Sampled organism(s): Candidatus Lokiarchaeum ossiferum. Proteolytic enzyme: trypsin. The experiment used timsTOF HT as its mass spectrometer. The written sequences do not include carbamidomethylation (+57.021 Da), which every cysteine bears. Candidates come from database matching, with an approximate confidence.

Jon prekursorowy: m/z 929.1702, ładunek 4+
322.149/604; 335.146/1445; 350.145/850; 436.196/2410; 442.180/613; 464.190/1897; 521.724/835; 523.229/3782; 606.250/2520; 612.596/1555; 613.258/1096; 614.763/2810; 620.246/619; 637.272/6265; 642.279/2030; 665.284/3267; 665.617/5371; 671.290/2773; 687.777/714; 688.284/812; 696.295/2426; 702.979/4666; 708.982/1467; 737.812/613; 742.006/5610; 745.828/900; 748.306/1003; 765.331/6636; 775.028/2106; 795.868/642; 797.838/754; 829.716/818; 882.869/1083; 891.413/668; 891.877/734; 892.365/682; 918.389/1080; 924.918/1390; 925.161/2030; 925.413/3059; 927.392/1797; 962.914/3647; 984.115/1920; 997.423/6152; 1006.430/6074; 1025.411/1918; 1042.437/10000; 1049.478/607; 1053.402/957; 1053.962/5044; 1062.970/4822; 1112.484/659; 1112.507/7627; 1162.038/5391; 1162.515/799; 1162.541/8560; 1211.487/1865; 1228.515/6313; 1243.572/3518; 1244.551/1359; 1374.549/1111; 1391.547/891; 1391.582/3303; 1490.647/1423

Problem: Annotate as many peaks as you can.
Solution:
335.146 y2
436.196 y3
442.180 b3
464.190 internal YWN
521.724 y8++
523.229 y4
606.250 y9-NH3++
614.763 y9++
620.246 y5-NH3
637.272 y5
642.279 b18+++
671.290 b19+++
687.777 y10-NH3++
688.284 y10-NH3++ isotope
696.295 y10++
708.982 b20+++
742.006 b21+++
745.828 y11++
748.306 y6-NH3
765.331 y6
775.028 b22+++
797.838 b14++
882.869 b16-H2O++
891.413 b24+++
891.877 b16++
918.389 b17-H2O++
924.918 precursor-NH3++++
925.161 precursor-NH3++++ isotope
925.413 precursor-NH3++++ 2nd isotope
927.392 b17++
962.914 b18++
997.423 b19-H2O++
1006.430 b19++
1025.411 y8-NH3
1042.437 y8
1053.962 b20-H2O++
1062.970 b20++
1112.507 b21++
1162.038 b22++
1162.541 b22++ isotope
1211.487 y9-NH3
1228.515 y9
1243.572 b23++
1374.549 y10-NH3
1391.582 y10
1490.647 y11

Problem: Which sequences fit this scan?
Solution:
- MYFLTAHHCGM(+15.99)GTASTAASIVVYWNYQNSTCR [fairly confident, 95%]

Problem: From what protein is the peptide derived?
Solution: Protease 1 (P15636, Achromobacter lyticus), residues 255 to 286.

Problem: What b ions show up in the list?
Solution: b3, b14, b16, b17, b18, b19, b20, b21, b22, b23 and b24.

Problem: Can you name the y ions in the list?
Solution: y2, y3, y4, y5, y6, y8, y9, y10 and y11.

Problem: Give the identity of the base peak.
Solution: The peak at m/z 1042.437 is assigned to y8, which represents the last 8 residues (NYQNSTCR), charge 1+.